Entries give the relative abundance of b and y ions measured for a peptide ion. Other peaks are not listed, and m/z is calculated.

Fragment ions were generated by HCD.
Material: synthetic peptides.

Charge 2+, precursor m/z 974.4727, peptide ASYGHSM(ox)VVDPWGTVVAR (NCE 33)
175.12	132	y(1)
246.16	33	y(2)
345.22	43	y(3)
516.22	118	b(5)
602.36	65	y(6)
603.25	106	b(6)
750.29	47	b(7)
849.36	30	b(8)
885.49	999	y(8)
948.42	34	b(9)
1000.52	134	y(9)
1063.45	85	b(10)
1099.59	127	y(10)
1198.66	79	y(11)
1345.69	27	y(12)
1432.73	66	y(13)

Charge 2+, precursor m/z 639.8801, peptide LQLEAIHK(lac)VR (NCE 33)
175.12	264	y(1)
242.15	673	b(2)
274.19	69	y(2)
355.23	82	b(3)
362.73	25	y(5)²⁺
398.25	33	y(6)²⁺
462.77	50	y(7)²⁺
474.30	130	y(3)
484.28	33	b(4)
519.31	119	y(8)²⁺
555.31	37	b(5)
583.34	34	y(9)²⁺
611.36	438	y(4)
724.45	284	y(5)
795.48	471	y(6)
924.53	524	y(7)
1037.61	999	y(8)
1165.67	39	y(9)

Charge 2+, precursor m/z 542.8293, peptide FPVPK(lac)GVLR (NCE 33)
175.12	62	y(1)
245.13	292	b(2)
288.20	8	y(2)
322.71	3	y(5)²⁺
344.20	55	b(3)
371.23	383	y(6)²⁺
387.27	3	y(3)
399.23	3	b(7)²⁺
420.77	27	y(7)²⁺
444.29	46	y(4)
469.30	36	y(8)²⁺
644.41	39	y(5)
741.46	999	y(6)
797.46	5	b(7)
840.53	198	y(7)
937.58	71	y(8)

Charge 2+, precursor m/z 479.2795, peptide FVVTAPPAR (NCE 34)
175.12	372	y(1)
220.63	97	y(4)²⁺
247.14	529	b(2)
343.21	84	y(3)
346.21	32	b(3)
440.26	759	y(4)
447.26	36	b(4)
511.30	399	y(5)
612.35	847	y(6)
711.41	999	y(7)
712.40	379	b(7)
810.48	47	y(8)

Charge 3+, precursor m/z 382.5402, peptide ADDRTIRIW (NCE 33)
187.07	40	b(2)
205.10	110	y(1)
318.18	30	y(2)
414.72	40	b(7)²⁺
422.76	330	y(6)²⁺
471.26	20	b(8)²⁺
474.28	100	y(3)
480.27	749	y(7)²⁺
537.79	999	y(8)²⁺
587.37	70	y(4)
688.41	150	y(5)

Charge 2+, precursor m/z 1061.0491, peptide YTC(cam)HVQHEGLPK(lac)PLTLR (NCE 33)
175.12	221	y(1)
288.20	83	y(2)
389.25	82	y(3)
599.39	449	y(5)
661.80	258	b(11)²⁺
666.89	50	y(11)²⁺
799.50	42	y(6)
848.98	209	y(14)²⁺
896.56	999	y(7)
1009.64	141	y(8)
1066.66	833	y(9)
1112.46	255	b(9)
1195.70	573	y(10)
1332.76	843	y(11)
1460.82	782	y(12)
1559.89	332	y(13)
1696.95	39	y(14)